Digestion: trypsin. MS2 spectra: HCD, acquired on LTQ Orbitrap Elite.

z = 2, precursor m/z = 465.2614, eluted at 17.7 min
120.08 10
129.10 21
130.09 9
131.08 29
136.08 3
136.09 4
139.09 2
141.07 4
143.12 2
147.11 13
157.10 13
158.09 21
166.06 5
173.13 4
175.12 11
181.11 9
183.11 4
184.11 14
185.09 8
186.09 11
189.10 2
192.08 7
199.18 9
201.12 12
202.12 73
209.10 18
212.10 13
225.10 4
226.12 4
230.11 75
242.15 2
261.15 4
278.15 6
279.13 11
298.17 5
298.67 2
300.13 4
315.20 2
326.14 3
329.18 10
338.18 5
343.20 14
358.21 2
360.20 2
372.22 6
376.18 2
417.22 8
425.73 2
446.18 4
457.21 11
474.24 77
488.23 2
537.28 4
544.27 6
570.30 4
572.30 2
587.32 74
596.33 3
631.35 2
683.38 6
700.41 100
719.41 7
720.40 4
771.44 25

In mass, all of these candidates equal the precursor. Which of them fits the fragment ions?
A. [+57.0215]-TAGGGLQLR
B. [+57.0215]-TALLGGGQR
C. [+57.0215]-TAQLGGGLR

Answer: B

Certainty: 85%
Fragment annotation:
175.12 → y1
360.20 → y3
417.22 → y4
474.24 → y5
587.32 → y6
700.41 → y7
771.44 → y8
230.11 → b2
343.20 → b3
158.09 → y1-NH3
457.21 → y5-NH3
570.30 → y6-NH3
683.38 → y7-NH3
212.10 → b2-H2O
131.08 → a1
202.12 → a2
315.20 → a3
186.09 → GQ internal
300.13 → GGGQ internal